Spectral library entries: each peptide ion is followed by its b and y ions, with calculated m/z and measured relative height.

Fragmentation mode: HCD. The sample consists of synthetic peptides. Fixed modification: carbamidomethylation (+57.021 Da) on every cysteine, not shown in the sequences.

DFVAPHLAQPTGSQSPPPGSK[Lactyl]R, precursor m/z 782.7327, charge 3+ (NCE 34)
175.119|174 = y(1)
263.103|268 = b(2)
308.674|92 = y(5)^2+
357.201|405 = y(6)^2+
362.171|121 = b(3)
375.235|28 = y(2)
405.727|451 = y(7)^2+
433.208|43 = b(4)
513.272|19 = y(9)^2+
519.289|44 = y(4)
589.304|27 = b(11)^2+
616.341|436 = y(5)
667.320|75 = b(6)
684.349|54 = y(13)^2+
713.394|466 = y(6)
780.404|89 = b(7)
810.447|1000 = y(7)
851.441|109 = b(8)
897.479|385 = y(8)
979.500|381 = b(9)
1025.537|39 = y(9)
1076.552|23 = b(10)
1086.540|46 = b(21)^2+
1169.591|66 = y(11)
1177.600|43 = b(11)
1234.621|48 = b(12)
1367.691|28 = y(13)
1449.712|33 = b(14)
1536.744|38 = b(15)

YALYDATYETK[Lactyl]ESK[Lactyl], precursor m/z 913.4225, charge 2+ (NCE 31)
235.108|1000 = b(2)
348.192|343 = b(3)
511.255|19 = b(4)
565.267|16 = y(8)^2+
626.282|28 = b(5)
658.299|1 = y(10)^2+
696.322|3 = b(11)^2+
736.372|5 = y(5)
739.830|2 = y(11)^2+
796.372|7 = y(12)^2+
798.367|10 = b(7)
865.415|234 = y(6)
961.430|2 = b(8)
1028.478|239 = y(7)
1129.526|189 = y(8)
1200.563|206 = y(9)
1315.590|351 = y(10)
1478.653|203 = y(11)
1591.737|55 = y(12)
1662.775|7 = y(13)

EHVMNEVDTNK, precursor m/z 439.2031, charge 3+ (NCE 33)
147.113|146 = y(1)
181.605|27 = y(3)^2+
239.119|21 = y(4)^2+
261.156|324 = y(2)
267.109|598 = b(2)
288.653|11 = y(5)^2+
362.203|337 = y(3)
366.177|682 = b(3)
370.655|9 = b(6)^2+
477.230|1000 = y(4)
497.218|133 = b(4)
576.299|238 = y(5)
611.261|244 = b(5)
705.341|26 = y(6)
740.303|244 = b(6)